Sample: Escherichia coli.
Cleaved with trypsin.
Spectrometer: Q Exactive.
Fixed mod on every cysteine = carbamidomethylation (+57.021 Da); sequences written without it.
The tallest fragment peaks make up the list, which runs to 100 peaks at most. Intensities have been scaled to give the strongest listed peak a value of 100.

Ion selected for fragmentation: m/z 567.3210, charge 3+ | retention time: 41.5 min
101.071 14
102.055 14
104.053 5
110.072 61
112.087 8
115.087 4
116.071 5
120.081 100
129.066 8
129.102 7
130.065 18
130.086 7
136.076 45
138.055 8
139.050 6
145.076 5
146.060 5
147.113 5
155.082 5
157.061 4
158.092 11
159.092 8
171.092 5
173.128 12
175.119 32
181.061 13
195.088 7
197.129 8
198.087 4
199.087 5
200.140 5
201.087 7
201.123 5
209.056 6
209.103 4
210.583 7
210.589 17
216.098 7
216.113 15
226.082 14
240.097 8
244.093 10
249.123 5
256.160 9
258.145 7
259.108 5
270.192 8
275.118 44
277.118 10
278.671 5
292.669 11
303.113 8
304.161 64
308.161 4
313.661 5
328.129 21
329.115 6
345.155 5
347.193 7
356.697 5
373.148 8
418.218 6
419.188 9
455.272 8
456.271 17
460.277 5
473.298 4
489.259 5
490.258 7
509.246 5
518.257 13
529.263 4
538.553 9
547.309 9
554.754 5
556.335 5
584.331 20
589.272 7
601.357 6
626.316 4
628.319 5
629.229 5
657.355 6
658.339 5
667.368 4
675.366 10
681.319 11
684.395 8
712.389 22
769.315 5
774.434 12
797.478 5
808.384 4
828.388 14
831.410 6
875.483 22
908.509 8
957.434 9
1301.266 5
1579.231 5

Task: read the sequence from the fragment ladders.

Neutral mass 1698.941 Da (precursor m/z 567.3210, 3+).

y-ion series, C-terminus onward, starting at 19.018 (water plus a proton):
y1 147.113: +128.095 = K
y3 347.193: +200.080 = a gap consistent with A + E
y4 460.277: +113.084 = L/I
y5 547.309: +87.032 = S
y6 675.366: +128.057 = Q
y7 774.434: +99.068 = V
y8 875.483: +101.049 = T
Delta (MH+ - last y): 824.47 = a gap (residues unknown)

We read the b series from the N-terminus, starting from a proton (1.007):
b2 270.192: +269.185 = a gap consistent with L/I + R
b3 456.271: +186.079 = W
b4 584.331: +128.060 = Q
b5 712.389: +128.058 = Q

Across the two ladders, b 712.389 to the complement of y 875.483: 113.08 = L/I

Putting the steps together: (269.185 Da)WQQLTVQSL(200.080 Da)K. This is not a full sequence. Read L as L or I.

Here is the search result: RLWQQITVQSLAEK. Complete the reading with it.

269.185 Da is RL, whose residues add up to 269.185.
200.080 Da is AE, whose residues add up to 200.080.
The peptide's calculated mass is 1698.942 Da.

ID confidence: 0.99
Explained peaks:
147.113 y1
347.193 y3
460.277 y4
547.309 y5
675.366 y6
774.434 y7
875.483 y8
270.192 b2
456.271 b3
584.331 b4
292.669 b4(2+)
712.389 b5
356.697 b5(2+)
129.102 y1-H2O
130.086 y1-NH3
258.145 y2-H2O
657.355 y6-H2O
658.339 y6-NH3
908.509 b7-H2O
556.335 a4
684.395 a5
101.071 imm Q
102.055 imm E
112.087 imm R-NH3
159.092 imm W